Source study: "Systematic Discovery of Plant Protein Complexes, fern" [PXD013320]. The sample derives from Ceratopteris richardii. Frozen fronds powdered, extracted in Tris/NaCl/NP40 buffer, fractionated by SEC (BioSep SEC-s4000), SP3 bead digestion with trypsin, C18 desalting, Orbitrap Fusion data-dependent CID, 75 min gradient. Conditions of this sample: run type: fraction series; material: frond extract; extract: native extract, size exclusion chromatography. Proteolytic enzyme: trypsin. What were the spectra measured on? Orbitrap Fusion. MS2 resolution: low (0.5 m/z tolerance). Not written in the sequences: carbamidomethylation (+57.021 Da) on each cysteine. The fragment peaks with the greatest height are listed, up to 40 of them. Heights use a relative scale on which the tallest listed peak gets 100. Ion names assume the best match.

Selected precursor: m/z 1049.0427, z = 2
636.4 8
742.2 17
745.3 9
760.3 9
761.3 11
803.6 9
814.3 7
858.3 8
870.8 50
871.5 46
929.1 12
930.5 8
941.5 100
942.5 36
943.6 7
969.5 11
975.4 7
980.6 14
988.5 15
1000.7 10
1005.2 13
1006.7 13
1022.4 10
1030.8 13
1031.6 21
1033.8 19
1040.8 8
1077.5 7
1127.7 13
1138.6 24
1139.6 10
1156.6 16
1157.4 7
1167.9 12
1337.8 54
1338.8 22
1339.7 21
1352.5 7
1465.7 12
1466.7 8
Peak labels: y7 = 745.3 | y9 = 941.5 | y11 = 1127.7 | y13 = 1337.8 | y15 = 1465.7 | b9 = 760.3 | b13 = 1156.6 | b15 = 1352.5 | b9-H2O = 742.2 | b13-H2O = 1138.6 | y9 13C = 942.5 | b13-H2O 13C = 1139.6 | b13 13C = 1157.4 | y13 13C = 1338.8 | y15 13C = 1466.7
Ranking:
1. GMGAVDTGAPLSVPVGQNTLGR - 0.90
Modifications: none; Calculated monoisotopic mass: 2096.0684 Da; Precursor mass error: +1.1 ppm; Intensity explained: 49%; Backbone bonds with an ion: 5 of 21; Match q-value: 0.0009; Neutral mass: 2096.071 Da; Stretches of unproven order: G1-T7, G8-A9, P10-L11, S12-V13, P14-V15, G16-R22